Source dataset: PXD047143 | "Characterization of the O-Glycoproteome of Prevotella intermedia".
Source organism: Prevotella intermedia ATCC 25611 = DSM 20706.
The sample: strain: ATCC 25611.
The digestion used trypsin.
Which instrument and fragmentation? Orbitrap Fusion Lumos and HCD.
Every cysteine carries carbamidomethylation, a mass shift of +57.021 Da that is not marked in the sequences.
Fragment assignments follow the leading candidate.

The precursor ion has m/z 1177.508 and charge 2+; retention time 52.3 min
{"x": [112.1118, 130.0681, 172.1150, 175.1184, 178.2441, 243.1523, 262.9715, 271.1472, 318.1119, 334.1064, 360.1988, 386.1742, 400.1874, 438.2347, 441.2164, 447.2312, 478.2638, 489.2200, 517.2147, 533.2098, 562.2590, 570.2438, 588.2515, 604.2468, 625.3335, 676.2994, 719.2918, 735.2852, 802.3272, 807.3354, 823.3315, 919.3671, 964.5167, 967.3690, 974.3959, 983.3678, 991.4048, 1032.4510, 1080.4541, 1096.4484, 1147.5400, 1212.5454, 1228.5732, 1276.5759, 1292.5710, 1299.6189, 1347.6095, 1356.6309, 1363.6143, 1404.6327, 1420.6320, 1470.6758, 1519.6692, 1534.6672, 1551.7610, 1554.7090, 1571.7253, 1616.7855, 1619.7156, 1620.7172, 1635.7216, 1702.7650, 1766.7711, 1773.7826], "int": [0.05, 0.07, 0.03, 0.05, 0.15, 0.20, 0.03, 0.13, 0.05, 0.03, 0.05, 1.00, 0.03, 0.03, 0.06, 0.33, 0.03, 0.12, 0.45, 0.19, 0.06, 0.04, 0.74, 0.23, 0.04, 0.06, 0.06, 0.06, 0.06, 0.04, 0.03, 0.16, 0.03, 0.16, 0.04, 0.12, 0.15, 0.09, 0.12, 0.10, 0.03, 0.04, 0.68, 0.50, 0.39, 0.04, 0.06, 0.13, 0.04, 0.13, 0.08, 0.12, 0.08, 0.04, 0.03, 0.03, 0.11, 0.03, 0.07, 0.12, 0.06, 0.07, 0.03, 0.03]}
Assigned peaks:
112.1118: a1
175.1184: y1
243.1523: a2
271.1472: b2
318.1119: int. DMA
360.1988: y4
386.1742: b3
447.2312: y5
489.2200: a4
517.2147: b4
562.2590: y6
570.2438: b5-H2O
588.2515: b5
676.2994: y7
719.2918: b6
802.3272: b7-H2O
823.3315: y8
919.3671: y9-CH4SO
983.3678: y9
991.4048: b9
1032.4510: y10-CH4SO
1096.4484: y10
1228.5732: y12-CH4SO
1292.5710: y12
1299.6189: y13-CH4SO
1356.6309: y14-CH4SO
1363.6143: y13
1420.6320: y14
1470.6758: y15-CH4SO
1534.6672: y15
1571.7253: y16-CH4SO
1635.7216: y16
1702.7650: y17-CH4SO
1766.7711: y17
Suggested sequence: (+26.02)-IMDMAMTNGAPVICM(+15.99)NDSGGAR
Conf.: 0.85
Other possibilities: (+26.02)-IMDMAMTNGAP(+15.99)VICMNDSGGAR, 0.05
These differ only in where the modification sits.
Modified residues: an acetaldehyde adduct on the N-terminus and oxidation on M15 | Theoretical neutral mass: 2352.9993 Da | Residues the ladder does not order: I1-M2, P11-V12, G19-A21